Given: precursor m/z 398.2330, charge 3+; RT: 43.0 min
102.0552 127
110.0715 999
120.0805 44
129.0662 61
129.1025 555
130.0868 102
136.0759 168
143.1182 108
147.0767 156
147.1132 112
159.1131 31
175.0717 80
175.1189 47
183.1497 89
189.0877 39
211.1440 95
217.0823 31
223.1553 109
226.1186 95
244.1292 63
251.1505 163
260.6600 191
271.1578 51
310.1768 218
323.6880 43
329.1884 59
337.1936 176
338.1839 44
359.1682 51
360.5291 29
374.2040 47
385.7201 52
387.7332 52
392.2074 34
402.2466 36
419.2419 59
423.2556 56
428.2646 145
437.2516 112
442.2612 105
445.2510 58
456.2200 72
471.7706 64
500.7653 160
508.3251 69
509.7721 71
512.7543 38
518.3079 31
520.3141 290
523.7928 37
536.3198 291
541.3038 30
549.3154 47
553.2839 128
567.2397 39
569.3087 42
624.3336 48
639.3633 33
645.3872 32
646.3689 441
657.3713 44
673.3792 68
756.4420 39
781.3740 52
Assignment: HLSVVHPIYK (confidence 99%)
Elemental formula: C57H89N15O13; Theoretical neutral mass: 1191.6764 Da; Error: +0.6 ppm; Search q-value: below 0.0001; Neutral mass: 1191.677 Da; Residues whose order the peaks leave open: H1-L2
Peak annotations: {"147.1132": "y1+", "310.1768": "y2+", "520.3141": "y4+", "260.6600": "y4++", "657.3713": "y5+", "329.1884": "y5++", "756.4420": "y6+", "471.7706": "y8++", "251.1505": "b2+", "338.1839": "b3+", "437.2516": "b4+", "536.3198": "b5+", "673.3792": "b6+", "337.1936": "b6++", "385.7201": "b7++", "442.2612": "b8++", "523.7928": "b9++", "129.1025": "y1-H2O+", "130.0868": "y1-NH3+", "147.0767": "y2-NH3++", "419.2419": "b4-H2O+", "518.3079": "b5-H2O+", "223.1553": "a2+", "508.3251": "a5+", "645.3872": "a6+", "183.1497": "internal-PI-CO", "211.1440": "internal-PI", "110.0715": "H immonium", "136.0759": "Y immonium"}

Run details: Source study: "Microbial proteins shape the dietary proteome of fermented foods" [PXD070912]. Conditions of this sample: material: tempeh; extract: SDS lysate, S-Trap tryptic peptides. Protease used: trypsin. Acquired on Orbitrap Exploris 480 with HCD.